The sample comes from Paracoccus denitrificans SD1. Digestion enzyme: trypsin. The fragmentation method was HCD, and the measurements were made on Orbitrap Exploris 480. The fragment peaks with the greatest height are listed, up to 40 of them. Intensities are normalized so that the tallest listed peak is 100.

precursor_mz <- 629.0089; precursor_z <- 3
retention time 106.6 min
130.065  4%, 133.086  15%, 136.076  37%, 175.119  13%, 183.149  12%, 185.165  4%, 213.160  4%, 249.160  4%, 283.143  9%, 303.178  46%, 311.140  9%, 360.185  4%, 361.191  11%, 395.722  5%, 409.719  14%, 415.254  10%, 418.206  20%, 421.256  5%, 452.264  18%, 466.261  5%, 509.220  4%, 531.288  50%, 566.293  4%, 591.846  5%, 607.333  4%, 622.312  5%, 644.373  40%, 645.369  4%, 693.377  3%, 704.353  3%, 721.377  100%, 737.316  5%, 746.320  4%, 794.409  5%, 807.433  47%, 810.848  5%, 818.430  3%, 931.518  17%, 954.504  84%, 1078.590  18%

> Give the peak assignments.
175.119 (y1 +R) | 303.178 (y3 +GA) | 418.206 (y4 +D) | 531.288 (y5 +I) | 644.373 (y6 +L) | 807.433 (y7 +Y) | 954.504 (y8 +F) | 213.160 (b2 +VL) | 421.256 (b4 +AH) | 607.333 (b5 +W) | 721.377 (b6 +N) | 361.191 (b6++) | 818.430 (b7 +P) | 409.719 (b7++) | 931.518 (b8 +I) | 466.261 (b8++) | 1078.590 (b9 +F) | 704.353 (b6-NH3) | 185.165 (a2) | 283.143 (int. FY-CO) | 311.140 (int. FY) | 136.076 (Imm-Y)

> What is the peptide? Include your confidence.
VLAHWNPIFYLIDGAR (prob. 0.99)

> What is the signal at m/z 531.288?
The peak at m/z 531.288 is assigned to y5, which represents the last 5 residues (IDGAR), charge 1+.